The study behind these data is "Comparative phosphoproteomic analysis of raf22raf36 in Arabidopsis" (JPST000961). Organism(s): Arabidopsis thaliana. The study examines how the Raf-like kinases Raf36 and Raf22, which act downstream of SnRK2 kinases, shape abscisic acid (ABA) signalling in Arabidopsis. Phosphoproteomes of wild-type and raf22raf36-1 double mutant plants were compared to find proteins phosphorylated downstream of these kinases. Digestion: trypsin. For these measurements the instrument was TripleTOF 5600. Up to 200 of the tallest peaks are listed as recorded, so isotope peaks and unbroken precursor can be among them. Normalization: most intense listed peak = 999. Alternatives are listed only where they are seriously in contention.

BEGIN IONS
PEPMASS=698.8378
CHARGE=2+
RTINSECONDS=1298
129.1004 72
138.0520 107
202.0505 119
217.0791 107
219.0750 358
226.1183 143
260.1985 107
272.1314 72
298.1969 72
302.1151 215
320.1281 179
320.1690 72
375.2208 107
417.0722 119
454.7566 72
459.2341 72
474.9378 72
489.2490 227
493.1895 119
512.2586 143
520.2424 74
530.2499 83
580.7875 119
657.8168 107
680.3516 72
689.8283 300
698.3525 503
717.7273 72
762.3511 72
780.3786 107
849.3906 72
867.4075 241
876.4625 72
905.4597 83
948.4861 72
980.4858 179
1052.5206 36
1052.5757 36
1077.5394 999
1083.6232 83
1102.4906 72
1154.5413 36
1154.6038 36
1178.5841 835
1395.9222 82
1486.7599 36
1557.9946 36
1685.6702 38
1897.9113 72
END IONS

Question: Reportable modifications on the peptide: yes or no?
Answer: Yes, specifically oxidation on M2.

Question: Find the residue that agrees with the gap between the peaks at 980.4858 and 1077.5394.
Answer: The spacing of 97.0536 matches proline (P), whose residue mass is 97.0528.

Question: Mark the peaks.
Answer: [(260.1985, "y2+ +KL"), (375.2208, "y3+ +D"), (780.3786, "y6+ +EFE"), (867.4075, "y7+ +S"), (980.4858, "y8+ +L"), (1077.5394, "y9+ +P"), (1178.5841, "y10+ +T"), (219.0750, "b2+ +AM[+15.9949]"), (320.1281, "b3+ +T"), (762.3511, "y6-H2O+"), (849.3906, "y7-H2O+"), (580.7875, "y10-H2O++"), (302.1151, "b3-H2O+"), (512.2586, "b5-H2O+"), (689.8283, "prec-H2O++"), (217.0791, "internal SE"), (493.1895, "internal SEFE")]

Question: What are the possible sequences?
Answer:
1. AM[+15.9949]TPLSEFEDKL 99%

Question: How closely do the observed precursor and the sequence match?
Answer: That is an error of +1.3 ppm, since the calculated m/z is 698.8369.

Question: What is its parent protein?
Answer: Elongation factor 2 (LOS1, Q9ASR1), residues 832 to 843.